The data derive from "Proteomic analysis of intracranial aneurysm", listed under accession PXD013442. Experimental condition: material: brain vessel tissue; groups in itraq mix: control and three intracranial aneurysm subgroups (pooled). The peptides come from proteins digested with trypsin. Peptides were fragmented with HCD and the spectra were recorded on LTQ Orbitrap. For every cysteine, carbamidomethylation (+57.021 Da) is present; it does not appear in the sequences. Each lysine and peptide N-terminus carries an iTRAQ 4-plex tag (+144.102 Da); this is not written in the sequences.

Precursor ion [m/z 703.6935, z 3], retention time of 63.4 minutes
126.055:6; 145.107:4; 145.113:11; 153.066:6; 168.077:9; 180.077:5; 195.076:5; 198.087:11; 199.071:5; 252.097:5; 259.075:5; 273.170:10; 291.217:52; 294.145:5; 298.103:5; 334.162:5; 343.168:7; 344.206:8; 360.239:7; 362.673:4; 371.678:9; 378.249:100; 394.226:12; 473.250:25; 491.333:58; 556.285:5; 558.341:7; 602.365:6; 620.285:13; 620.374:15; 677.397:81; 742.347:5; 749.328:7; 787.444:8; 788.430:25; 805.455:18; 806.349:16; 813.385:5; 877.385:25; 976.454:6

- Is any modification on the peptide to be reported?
  Yes, report oxidation on M4.

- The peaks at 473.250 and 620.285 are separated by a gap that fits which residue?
  Here the gap is 147.035, a match for methionine (M) with oxidation with its residue mass of 147.035.

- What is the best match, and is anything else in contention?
  #1 QAEM(ox)EGAVQSIQGELSK | 0.99

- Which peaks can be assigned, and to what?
  273.170 [b1+]; 291.217 [y1+]; 344.206 [b2+]; 360.239 [y2-H2O+]; 378.249 [y2+]; 394.226 [y6-H2O++]; 473.250 [b3+]; 491.333 [y3+]; 556.285 [b4-CH4SO+]; 602.365 [y4-H2O+]; 620.285 [b4+]; 620.374 [y4+]; 677.397 [y5+]; 742.347 [b6-CH4SO+]; 749.328 [b5+]; 787.444 [y6-H2O+]; 788.430 [y6-NH3+]; 805.455 [y6+]; 806.349 [b6+]; 813.385 [b7-CH4SO+]; 877.385 [b7+]; 976.454 [b8+]